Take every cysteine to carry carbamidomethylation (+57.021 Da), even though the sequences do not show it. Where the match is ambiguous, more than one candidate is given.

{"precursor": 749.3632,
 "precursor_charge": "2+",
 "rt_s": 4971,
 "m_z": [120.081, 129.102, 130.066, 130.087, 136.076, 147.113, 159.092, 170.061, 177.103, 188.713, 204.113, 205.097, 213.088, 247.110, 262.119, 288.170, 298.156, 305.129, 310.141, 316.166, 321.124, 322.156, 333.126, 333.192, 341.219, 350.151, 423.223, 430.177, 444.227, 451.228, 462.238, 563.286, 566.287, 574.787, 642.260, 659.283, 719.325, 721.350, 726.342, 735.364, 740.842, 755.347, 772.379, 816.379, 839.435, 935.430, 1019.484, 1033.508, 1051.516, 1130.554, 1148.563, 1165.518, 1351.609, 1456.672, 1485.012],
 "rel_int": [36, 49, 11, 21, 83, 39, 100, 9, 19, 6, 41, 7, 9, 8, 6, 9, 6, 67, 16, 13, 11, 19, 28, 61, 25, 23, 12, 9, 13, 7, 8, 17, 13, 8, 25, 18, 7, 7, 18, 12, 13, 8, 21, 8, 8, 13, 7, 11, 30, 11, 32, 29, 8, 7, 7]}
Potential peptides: unknown
Observed mass: 1496.712 Da

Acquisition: The biological material was derived from Homo sapiens. The study identifies proteins that interact with GPX4. A375 and 293T cells were infected with lentivirus encoding Flag-GPX4 or empty vector, and Flag-tagged complexes were enriched with anti-Flag magnetic beads and analysed by LC-MS/MS, with the empty vector as pull-down control in each cell line. The sample: strain: A375; material: cell lysate; genotype: overexpression of Flag-GPX4; extract: anti-Flag immunoprecipitation. The peptides come from proteins digested with trypsin. Instrument: LTQ Orbitrap; fragmentation: HCD.